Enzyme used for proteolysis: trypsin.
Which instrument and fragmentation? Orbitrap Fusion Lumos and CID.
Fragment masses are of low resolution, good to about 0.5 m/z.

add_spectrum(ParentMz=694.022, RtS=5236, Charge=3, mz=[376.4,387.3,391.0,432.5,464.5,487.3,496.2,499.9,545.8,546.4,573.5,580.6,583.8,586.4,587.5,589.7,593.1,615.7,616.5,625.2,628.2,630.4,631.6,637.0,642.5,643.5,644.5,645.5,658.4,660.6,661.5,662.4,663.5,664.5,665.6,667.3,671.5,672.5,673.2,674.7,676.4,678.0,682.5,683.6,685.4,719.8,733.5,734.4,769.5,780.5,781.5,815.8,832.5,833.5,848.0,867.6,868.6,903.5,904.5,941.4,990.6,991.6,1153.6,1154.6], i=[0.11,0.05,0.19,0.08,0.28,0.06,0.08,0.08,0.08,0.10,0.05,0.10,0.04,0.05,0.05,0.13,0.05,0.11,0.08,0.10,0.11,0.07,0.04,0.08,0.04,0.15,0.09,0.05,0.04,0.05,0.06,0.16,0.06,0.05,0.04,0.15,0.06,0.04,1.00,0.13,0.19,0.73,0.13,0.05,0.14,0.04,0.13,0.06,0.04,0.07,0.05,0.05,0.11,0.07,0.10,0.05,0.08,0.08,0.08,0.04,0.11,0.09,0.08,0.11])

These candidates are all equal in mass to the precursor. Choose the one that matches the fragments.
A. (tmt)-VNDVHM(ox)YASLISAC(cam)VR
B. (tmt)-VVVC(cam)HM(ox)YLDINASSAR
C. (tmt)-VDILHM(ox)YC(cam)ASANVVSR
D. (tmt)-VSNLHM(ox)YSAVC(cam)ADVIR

The answer is D. Number of matched b and y ions: 4 for A, 1 for B, 3 for C and 17 for D.

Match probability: 0.99
Marked peaks: 387.3 y3; 391.0 b5++; 464.5 b6++; 545.8 b7++; 573.5 y5; 580.6 b8-H2O++; 589.7 b8++; 625.2 b9++; 643.5 b4; 674.7 b10++; 733.5 y6; 734.4 y6 iso1; 780.5 b5; 832.5 y7; 833.5 y7 iso1; 903.5 y8; 990.6 y9; 1153.6 y10